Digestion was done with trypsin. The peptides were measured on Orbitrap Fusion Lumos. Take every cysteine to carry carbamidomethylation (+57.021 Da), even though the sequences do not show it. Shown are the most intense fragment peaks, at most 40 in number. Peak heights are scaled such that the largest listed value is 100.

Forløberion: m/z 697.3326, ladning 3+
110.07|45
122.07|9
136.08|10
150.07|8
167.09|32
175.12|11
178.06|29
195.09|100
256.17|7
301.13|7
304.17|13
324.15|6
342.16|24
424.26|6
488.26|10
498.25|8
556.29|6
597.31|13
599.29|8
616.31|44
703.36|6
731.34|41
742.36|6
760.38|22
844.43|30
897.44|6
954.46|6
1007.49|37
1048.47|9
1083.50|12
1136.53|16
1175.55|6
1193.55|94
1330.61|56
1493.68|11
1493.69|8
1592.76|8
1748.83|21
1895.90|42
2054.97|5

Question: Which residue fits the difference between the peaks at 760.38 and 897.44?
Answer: The match is histidine (H): gap 137.06, residue mass 137.06.

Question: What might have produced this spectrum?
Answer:
#1 GHFGVVYHGEYIDQAQNR	99%

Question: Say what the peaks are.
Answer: b2+ 195.09; y10+ 1193.55; y11+ 1330.61; immonium H 110.07; y5+ 616.31; y16+ 1895.90; y6+ 731.34; y8+ 1007.49; a2+ 167.09; y7+ 844.43; b3+ 342.16; b7+ 760.38; y15+ 1748.83; y9+ 1136.53; b6+ 597.31; int(FGV) 304.17; b10+ 1083.50; y12+ 1493.68; y1+ 175.12; immonium Y 136.08; y4+ 488.26; b5+ 498.25; y13+ 1592.76; y5-NH3+ 599.29; int(YH) 301.13; int(GVV) 256.17; b8+ 897.44; b7-H2O+ 742.36; b9+ 954.46; y10-H2O+ 1175.55; b3-H2O+ 324.15

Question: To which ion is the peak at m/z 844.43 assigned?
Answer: m/z 844.43 is assigned as y7+, that is, the last 7 residues (IDQAQNR), charge 1+.

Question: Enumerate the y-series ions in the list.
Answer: y1, y4, y5, y6, y7, y8, y9, y10, y11, y12, y13, y15 and y16.